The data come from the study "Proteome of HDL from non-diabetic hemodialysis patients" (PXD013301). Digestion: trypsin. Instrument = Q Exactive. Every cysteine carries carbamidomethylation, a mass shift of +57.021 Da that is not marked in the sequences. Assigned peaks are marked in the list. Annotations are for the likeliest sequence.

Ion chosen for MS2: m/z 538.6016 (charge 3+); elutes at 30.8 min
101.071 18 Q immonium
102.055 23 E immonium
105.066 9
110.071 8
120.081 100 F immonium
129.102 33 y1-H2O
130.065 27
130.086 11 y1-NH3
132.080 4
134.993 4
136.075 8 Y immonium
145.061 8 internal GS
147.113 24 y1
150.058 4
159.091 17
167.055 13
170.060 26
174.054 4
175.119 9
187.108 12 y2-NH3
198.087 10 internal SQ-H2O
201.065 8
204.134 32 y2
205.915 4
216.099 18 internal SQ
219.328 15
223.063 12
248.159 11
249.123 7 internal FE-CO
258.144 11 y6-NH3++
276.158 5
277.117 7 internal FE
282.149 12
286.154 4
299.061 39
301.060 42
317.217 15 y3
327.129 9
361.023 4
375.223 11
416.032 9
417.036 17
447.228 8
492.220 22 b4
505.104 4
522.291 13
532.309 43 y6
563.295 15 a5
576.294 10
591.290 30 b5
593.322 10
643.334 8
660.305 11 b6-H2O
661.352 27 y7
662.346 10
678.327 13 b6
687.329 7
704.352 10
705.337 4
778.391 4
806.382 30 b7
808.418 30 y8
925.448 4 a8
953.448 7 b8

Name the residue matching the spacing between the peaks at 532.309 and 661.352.
The distance between the peaks is 129.043, which fits the residue mass of glutamate (E), 129.043.

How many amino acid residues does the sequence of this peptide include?
15 residues in total.

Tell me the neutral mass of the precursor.
That works out to 1612.783 Da: (m/z − 1.00728) × 3.

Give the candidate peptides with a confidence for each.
{"GRDYVSQFEGSALGK": 0.99}